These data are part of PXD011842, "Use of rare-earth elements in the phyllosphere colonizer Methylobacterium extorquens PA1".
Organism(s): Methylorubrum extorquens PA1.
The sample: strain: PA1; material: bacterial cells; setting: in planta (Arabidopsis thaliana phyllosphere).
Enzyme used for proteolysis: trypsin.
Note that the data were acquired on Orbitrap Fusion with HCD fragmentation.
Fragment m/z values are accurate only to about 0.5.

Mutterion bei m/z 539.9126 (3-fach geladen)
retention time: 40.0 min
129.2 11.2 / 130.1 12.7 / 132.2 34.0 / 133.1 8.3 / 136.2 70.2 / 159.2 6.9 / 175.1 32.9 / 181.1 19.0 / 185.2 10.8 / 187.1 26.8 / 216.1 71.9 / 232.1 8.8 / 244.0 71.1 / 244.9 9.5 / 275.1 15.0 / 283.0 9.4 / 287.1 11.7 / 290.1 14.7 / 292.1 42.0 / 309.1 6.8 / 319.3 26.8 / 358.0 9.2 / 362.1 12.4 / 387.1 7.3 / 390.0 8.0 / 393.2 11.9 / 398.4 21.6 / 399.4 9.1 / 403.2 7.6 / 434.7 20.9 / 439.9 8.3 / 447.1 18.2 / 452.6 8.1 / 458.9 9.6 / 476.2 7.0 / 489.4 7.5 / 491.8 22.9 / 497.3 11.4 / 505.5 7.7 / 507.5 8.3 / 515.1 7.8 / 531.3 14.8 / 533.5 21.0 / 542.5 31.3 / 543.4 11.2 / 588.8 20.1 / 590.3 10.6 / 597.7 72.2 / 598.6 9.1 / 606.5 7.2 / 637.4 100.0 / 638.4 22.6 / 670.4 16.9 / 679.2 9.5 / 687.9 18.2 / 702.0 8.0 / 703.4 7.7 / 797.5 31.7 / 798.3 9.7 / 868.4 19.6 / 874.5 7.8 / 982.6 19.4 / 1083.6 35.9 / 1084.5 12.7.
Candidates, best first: {"GWYQTNAC(cam)PHLDR": 0.99}
Monoisotopic mass: 1616.7154 Da | Share of listed intensity explained: 44% | Cleavages seen: 9 of 12 | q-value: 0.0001 | Protein's organism: Methylorubrum extorquens | Neutral mass: 1616.716 Da | Residues the ladder does not order: G1-W2, P9-H10, L11-D12
Ions assigned: {"imm. Y": 136.2, "imm. W": 159.2, "y1": 175.1, "a2": 216.1, "y9³⁺": 362.1, "y3": 403.2, "y7²⁺": 434.7, "y9-H2O²⁺": 533.5, "y9²⁺": 542.5, "y10²⁺": 606.5, "y5": 637.4, "y5 isotope": 638.4, "y11²⁺": 687.9, "y6": 797.5, "y6 isotope": 798.3, "y7": 868.4, "y8": 982.6, "y9": 1083.6, "y9 isotope": 1084.5}